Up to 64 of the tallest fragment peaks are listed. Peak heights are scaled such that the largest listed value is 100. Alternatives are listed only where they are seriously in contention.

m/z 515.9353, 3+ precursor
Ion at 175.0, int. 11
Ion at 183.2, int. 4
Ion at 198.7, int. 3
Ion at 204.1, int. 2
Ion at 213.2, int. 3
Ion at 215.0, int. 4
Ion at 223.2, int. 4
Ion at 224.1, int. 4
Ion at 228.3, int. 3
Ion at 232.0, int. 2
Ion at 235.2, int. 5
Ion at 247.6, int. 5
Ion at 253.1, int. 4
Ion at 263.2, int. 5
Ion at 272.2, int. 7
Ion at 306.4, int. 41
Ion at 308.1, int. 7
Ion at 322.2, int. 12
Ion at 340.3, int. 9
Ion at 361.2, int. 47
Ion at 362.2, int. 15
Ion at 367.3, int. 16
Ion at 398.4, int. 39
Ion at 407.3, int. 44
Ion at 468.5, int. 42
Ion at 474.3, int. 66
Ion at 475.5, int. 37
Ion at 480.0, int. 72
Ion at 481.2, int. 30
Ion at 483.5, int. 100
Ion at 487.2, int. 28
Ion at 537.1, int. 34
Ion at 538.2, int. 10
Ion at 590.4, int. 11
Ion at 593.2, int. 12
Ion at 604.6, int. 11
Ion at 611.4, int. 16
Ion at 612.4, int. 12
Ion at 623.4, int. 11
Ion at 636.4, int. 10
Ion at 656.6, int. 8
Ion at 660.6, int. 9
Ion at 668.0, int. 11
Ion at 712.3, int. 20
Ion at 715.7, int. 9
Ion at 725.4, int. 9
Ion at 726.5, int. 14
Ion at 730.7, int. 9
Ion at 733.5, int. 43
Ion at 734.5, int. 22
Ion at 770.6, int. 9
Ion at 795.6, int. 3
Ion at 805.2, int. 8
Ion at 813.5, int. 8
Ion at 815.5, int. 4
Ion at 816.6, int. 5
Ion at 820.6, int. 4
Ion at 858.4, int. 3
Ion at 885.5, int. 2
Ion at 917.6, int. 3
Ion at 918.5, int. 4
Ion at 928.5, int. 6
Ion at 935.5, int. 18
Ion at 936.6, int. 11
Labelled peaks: y1 at 175.0, y2 at 361.2, y3 at 474.3, y4 at 611.4, y4(2+) at 306.4, y5 at 726.5, y6 at 813.5, y6(2+) at 407.3, y7 at 928.5, y10(2+) at 590.4, b3 at 367.3, b7 at 733.5, b8 at 820.6, b9 at 935.5, b9(2+) at 468.5, b10(2+) at 537.1, b9-18 at 917.6, b9-17 at 918.5, a2 at 183.2, y2 13C at 362.2, b7 13C at 734.5, b9 13C at 936.6
Peptide candidates:
- PIRGPPDSDHIWR, probability 0.99
PTMs: none
Molecular formula: C69H104N22O19
Error: -0.5 ppm
Intensity explained: 46%
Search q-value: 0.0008
Precursor neutral mass: 1544.784 Da
Stretches of unproven order: P1-R3, G4-P6

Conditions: Sample origin: Arabidopsis thaliana. The digest was prepared with trypsin. The peptides were measured on LTQ Orbitrap Velos. Low-resolution MS/MS; allow 0.5 m/z on fragment masses.